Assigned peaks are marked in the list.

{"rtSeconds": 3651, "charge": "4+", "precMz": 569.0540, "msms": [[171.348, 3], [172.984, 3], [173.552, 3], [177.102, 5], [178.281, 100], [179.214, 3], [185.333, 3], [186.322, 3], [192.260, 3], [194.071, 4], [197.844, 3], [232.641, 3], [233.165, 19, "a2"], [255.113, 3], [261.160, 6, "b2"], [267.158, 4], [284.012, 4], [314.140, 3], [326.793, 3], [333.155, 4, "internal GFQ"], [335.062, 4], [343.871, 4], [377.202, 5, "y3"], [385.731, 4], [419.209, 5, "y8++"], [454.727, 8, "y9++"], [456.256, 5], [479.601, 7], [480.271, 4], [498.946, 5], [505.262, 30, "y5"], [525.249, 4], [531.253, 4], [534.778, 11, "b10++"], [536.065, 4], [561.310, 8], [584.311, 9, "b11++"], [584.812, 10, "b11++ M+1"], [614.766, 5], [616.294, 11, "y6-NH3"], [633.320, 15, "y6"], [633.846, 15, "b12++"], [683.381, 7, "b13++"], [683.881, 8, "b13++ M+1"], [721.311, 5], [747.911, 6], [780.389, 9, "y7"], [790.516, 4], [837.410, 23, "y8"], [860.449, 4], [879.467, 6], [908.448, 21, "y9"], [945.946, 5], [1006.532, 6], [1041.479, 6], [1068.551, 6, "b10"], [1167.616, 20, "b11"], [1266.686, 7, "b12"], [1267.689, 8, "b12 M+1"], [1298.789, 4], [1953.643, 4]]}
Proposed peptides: {"LFSVLANHDAVVVAGFQGATEK": "90%"}
Modifications: none; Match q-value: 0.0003; From protein: Aspartokinase 1 (dapG, Q04795); Protein positions: 126-147; Taxon: Bacillus subtilis; Measured neutral mass: 2272.187 Da

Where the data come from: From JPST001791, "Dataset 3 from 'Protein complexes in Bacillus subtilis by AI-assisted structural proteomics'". Sample: Bacillus subtilis subsp. subtilis str. 168. Experimental condition: strain: 168; material: cells, soluble proteome; treatment: in-cell crosslinking with DSSO; extract: crosslinked peptides enriched by cation exchange and size exclusion chromatography. Cleaved with trypsin. MS used: Orbitrap Fusion Lumos.